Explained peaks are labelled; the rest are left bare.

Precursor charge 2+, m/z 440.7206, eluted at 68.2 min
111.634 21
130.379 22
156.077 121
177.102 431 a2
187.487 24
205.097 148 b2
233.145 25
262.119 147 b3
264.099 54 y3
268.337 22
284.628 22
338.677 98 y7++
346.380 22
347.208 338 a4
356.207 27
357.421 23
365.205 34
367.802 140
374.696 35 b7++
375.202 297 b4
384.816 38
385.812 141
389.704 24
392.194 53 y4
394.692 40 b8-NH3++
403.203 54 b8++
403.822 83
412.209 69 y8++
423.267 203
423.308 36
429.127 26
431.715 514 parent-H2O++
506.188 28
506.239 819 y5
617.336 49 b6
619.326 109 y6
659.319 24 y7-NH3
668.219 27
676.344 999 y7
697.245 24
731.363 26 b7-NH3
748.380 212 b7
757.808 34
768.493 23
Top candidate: GFGINKMGG (near certain)
Modifications: none
Formula: C38H61N11O11S
Theoretical neutral mass: 879.4273 Da
Share of listed intensity explained: 79%
Backbone bonds with an ion: 8 of 8
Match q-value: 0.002
Protein match: Heterogeneous nuclear ribonucleoprotein M (HNRNPM, P52272)
Taxon: Homo sapiens
Residues whose order the peaks leave open: none

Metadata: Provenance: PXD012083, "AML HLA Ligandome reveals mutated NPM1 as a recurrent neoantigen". Origin (species): Homo sapiens. Peptides analyzed as is, no protease digest. Frag. method: CID.